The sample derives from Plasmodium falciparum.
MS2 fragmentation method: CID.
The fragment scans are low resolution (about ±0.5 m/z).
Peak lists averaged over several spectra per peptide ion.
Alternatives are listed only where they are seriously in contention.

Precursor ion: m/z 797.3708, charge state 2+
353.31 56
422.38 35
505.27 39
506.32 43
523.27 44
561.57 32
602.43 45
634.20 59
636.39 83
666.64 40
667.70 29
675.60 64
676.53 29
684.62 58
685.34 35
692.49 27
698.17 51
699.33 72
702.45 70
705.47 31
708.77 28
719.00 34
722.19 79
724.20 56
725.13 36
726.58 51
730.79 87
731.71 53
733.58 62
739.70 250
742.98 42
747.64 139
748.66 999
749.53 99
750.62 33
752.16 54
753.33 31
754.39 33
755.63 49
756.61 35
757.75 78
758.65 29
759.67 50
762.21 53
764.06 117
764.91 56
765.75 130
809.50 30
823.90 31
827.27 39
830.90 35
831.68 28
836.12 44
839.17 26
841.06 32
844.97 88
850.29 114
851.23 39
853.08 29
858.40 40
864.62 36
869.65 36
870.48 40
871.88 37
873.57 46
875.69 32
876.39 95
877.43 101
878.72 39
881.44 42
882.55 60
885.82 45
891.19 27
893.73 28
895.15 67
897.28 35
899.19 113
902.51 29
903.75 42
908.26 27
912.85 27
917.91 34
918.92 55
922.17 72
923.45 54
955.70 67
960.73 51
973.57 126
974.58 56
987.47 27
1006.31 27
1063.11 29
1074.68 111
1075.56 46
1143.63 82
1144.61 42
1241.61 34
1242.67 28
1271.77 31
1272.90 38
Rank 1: SHKS[Phospho]TPLEQMVEK 0.60; else SHKST[Phospho]PLEQMVEK 0.40
Interpreted peaks for the first candidate:
m/z 506.32: y4
m/z 876.39: y7
m/z 973.57: y8
m/z 1074.68: y9
m/z 1241.61: y10
m/z 353.31: b3
m/z 1143.63: y10-H3PO4
m/z 1271.77: y11-H3PO4
m/z 636.39: y11-H3PO4++
m/z 422.38: b4-H3PO4
m/z 523.27: b5-H3PO4
m/z 733.58: b7-H3PO4
m/z 748.66: p-H3PO4++
m/z 974.58: y8 iso1
m/z 1075.56: y9 iso1
m/z 1144.61: y10-H3PO4 iso1
m/z 1242.67: y10 iso1